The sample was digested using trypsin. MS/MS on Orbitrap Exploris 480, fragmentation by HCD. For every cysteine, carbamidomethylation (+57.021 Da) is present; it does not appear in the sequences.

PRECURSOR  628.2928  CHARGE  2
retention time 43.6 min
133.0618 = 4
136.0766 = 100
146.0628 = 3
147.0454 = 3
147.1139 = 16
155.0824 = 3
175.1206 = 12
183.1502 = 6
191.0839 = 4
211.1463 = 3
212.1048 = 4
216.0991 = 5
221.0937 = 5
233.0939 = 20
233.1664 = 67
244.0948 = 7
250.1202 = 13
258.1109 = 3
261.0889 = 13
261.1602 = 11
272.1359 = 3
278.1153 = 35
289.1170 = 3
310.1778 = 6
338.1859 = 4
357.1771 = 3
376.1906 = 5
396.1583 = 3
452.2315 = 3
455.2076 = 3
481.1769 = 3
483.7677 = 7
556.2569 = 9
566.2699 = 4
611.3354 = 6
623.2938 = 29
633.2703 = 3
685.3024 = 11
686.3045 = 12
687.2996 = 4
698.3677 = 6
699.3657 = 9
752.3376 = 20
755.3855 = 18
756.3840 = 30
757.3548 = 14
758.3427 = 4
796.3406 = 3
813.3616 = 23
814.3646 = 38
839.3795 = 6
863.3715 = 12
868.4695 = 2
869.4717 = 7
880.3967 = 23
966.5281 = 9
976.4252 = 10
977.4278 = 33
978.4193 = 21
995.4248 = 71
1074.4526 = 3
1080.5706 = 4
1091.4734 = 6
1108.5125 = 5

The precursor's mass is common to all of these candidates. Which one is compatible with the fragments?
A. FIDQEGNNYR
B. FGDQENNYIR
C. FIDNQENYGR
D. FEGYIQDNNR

A
Matched ions (b and y): 11 for A, 2 for B, 6 for C and 2 for D.

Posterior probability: 99%
Peak labels:
imm. Y: 136.0766
y1: 175.1206
internal DQ-CO: 216.0991
a2: 233.1664
internal DQ: 244.0948
internal NY-CO: 250.1202
internal QE: 258.1109
b2: 261.1602
internal NY: 278.1153
y2: 338.1859
internal IDQ: 357.1771
b3: 376.1906
y3: 452.2315
y4: 566.2699
y5: 623.2938
y6: 752.3376
y7-NH3: 863.3715
y7: 880.3967
y8-H2O: 977.4278
y8: 995.4248
y9-NH3: 1091.4734
y9: 1108.5125
Probably mixed in: SSGGPLGSGGPGPAR, charge 2, m/z 627.32; its peaks: b4 289.1170, y8 698.3677, y9 755.3855, b10 757.3548, y10 868.4695